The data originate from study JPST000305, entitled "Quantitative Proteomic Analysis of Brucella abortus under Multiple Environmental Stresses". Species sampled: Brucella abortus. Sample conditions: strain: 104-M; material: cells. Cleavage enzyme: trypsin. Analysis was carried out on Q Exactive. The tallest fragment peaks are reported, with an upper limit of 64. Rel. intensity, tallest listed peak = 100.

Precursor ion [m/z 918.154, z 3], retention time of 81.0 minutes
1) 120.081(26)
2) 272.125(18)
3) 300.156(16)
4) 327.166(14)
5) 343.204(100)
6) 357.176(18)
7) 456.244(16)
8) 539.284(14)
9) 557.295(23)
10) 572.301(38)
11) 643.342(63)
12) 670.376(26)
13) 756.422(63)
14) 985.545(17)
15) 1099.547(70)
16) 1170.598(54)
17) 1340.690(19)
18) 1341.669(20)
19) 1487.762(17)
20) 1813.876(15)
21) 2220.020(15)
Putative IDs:
#1 GVDAILTPATPSAAFGLADEVLANDPVK (90%)
Modifications: none
Formula: C123H198N30O41
Theoretical neutral mass: 2751.4331 Da
Explained intensity: 69%
Protein match: Glutamyl-tRNA(Gln) amidotransferase subunit A (gatA, Q577Z3)
Taxon: Brucella abortus
Observed mass: 2751.440 Da
Order taken from the database: G1-D3, A4-I5, L6-T7, P8-A14, G16-L17, D19-V21, N24-K28
Explained peaks:
1099.547,y10
756.422,y7
643.342,y6
1170.598,y11
572.301,y5
670.376,b7
120.081,imm. F
1340.690,y13
272.125,b3
357.176,internal-ATPS
1487.762,y14
456.244,b5
300.156,internal-DAI
327.166,internal-PSAA